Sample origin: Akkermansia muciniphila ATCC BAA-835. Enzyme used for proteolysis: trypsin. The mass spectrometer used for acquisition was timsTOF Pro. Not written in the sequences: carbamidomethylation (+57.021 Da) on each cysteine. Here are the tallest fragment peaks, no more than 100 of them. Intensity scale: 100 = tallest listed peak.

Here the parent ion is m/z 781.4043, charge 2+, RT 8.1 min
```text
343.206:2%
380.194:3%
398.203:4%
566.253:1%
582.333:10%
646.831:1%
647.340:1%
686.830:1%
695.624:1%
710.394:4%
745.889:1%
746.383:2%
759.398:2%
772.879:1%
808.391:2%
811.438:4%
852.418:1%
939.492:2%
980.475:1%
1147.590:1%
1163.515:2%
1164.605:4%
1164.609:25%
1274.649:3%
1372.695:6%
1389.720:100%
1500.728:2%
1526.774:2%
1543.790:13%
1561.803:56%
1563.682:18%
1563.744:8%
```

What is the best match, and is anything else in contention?
  ATPQPQQTQPAAPAR, 0.99

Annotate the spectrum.
343.206 y3
582.333 y6
710.394 y7
811.438 y8
939.492 y9
1164.609 y11
646.831 y12++
1389.720 y13
745.889 y14++
398.203 b4
852.418 b8
980.475 b9
1147.590 y11-NH3
1274.649 y12-H2O
1372.695 y13-NH3
380.194 b4-H2O
1561.803 precursor

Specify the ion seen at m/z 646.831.
m/z: 646.831 | Ion: y12++ | Description: the last 12 residues (QPQQTQPAAPAR), charge 2+

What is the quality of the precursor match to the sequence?
Error -4.4 ppm vs. calculated m/z 781.4077.

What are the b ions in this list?
b4, b8 and b9.